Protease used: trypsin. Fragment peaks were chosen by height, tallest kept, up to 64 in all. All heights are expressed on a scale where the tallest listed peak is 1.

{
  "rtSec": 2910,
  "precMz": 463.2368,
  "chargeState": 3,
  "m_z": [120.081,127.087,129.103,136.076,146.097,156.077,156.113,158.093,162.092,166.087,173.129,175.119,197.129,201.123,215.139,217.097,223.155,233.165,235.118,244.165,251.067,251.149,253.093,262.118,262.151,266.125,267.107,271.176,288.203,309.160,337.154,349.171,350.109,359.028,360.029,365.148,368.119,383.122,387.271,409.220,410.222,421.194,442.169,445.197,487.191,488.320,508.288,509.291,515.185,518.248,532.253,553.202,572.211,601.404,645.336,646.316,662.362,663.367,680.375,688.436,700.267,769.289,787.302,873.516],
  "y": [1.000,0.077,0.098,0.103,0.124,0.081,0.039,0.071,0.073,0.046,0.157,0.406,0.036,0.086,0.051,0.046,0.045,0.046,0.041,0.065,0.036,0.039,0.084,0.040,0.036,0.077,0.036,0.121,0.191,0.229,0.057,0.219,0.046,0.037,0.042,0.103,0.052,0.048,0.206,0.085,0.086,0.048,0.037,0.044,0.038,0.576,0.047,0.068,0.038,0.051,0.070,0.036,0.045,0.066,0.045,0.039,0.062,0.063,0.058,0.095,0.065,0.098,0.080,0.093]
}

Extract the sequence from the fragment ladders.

The precursor at m/z 463.2368, charge 3+, has a neutral mass of 1386.689 Da.

Starting from water plus a proton (19.018), the y series reads from the C-terminus:
y1 175.119: +156.101 = R
y2 288.203: +113.084 = L/I
y3 387.271: +99.068 = V
y4 488.320: +101.049 = T
y5 601.404: +113.084 = L/I
y6 688.436: +87.032 = S
y8 873.516: +185.080 = perhaps A + N, or G + Q (order unknown)
Last y -> MH+ (whole peptide): 514.18 = an unassigned stretch

Reading from the N-terminal end, the b series starts at a proton (1.007):
b? 515.185: +514.178 = an unassigned stretch
b? 572.211: +57.026 = G
b? 700.267: +128.056 = Q
b? 787.302: +87.035 = S

Partial sequence: <514.178>GQSLTVLR. Leu and Ile weigh the same, so both are written L.

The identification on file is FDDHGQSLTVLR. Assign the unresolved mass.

514.178 Da is FDDH, whose residues add up to 514.181.
Whole peptide: calculated 1386.689 Da, measured 1386.689.

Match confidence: 99%
Fragment assignments: 120.08 (imm F); 158.09 (y1-NH3); 173.13 (int SL-CO); 175.12 (y1); 197.13 (int LT-H2O); 201.12 (int SL); 215.14 (int LT); 253.09 (int DH); 271.18 (y2-NH3); 288.20 (y2); 368.12 (int DDH); 387.27 (y3); 487.19 (a4); 488.32 (y4); 515.19 (b4); 572.21 (b5); 601.40 (y5); 688.44 (y6); 700.27 (b6); 769.29 (b7-H2O); 787.30 (b7); 873.52 (y8)